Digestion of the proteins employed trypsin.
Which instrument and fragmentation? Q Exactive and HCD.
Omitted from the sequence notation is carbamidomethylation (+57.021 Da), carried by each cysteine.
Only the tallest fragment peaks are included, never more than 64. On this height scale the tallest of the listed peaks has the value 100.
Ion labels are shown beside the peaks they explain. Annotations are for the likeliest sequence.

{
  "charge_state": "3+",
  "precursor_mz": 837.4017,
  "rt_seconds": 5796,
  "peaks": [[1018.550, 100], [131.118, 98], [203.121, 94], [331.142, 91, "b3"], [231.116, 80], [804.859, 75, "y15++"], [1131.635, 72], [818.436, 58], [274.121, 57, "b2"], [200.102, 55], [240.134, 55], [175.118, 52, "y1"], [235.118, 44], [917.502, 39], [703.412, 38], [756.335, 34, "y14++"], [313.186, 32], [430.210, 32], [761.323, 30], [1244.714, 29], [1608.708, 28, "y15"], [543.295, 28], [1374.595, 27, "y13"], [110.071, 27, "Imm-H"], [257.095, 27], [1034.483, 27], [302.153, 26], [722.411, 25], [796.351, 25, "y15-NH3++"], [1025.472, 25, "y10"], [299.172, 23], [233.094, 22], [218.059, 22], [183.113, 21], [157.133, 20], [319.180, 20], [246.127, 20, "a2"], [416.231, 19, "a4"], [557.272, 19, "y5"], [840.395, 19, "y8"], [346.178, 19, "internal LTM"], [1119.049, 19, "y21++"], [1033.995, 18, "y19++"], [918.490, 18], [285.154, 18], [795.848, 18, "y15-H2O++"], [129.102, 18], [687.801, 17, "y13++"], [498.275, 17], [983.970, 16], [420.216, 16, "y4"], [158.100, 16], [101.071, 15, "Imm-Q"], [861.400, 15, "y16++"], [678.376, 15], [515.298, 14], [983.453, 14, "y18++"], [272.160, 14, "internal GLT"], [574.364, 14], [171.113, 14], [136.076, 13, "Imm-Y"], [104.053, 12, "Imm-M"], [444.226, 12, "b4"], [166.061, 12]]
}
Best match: LCGLTMLLPHGYEGQGPEHSSAR
Confidence: 0.99
Modified residues: only the fixed ones
Formula: C107H168N32O34S2
Precursor mass error: -0.4 ppm
Share of listed intensity explained: 36%
Cleavages seen: 13 of 22
Neutral mass: 2509.183 Da
Stretches of unproven order: L1-C2, M6-L7, G11-E13, G14-Q15, G16-E18, S20-A22
Likely also present: MVAQLLTVDETLGKR (2+, m/z 837.46): 231.116 -> b2, 302.153 -> b3, 430.210 -> b4, 543.295 -> b5, 574.364 -> y5, 703.412 -> y6, 818.436 -> y7, 917.502 -> y8, 1018.550 -> y9, 1131.635 -> y10, 1244.714 -> y11